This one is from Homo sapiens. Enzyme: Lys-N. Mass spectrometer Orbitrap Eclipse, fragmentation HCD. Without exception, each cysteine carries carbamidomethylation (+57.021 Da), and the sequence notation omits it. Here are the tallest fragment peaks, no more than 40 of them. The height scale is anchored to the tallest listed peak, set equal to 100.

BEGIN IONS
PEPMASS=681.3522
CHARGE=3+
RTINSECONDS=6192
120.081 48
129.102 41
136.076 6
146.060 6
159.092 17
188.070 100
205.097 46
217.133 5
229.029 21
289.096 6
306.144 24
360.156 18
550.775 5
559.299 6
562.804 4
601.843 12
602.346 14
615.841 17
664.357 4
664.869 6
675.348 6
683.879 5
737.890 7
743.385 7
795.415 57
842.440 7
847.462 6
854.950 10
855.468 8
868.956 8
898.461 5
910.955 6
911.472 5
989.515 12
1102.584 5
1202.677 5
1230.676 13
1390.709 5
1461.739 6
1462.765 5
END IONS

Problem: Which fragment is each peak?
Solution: {"120.081": "imm F", "159.092": "imm W", "205.097": "y1", "289.096": "CQ internal", "306.144": "y2", "360.156": "PFD internal", "559.299": "b9^2+", "615.841": "b10^2+", "675.348": "prec-H2O^3+", "795.415": "b13^2+", "868.956": "b14^2+", "910.955": "b15-NH3^2+", "1202.677": "a10", "1230.676": "b10"}

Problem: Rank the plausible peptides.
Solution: KACQIFVRNLPFDFTW
Confidence in the match: probable, 90%
Also possible: none

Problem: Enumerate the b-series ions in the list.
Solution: b9, b10, b13 and b14.

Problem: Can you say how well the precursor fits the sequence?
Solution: The calculated m/z equals 681.3487; accordingly, the error equals +5.1 ppm.

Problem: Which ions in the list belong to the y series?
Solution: y1 and y2.

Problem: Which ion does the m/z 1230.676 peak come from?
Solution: You are looking at b10 at m/z 1230.676, which corresponds to the first 10 residues (KACQIFVRNL), charge 1+.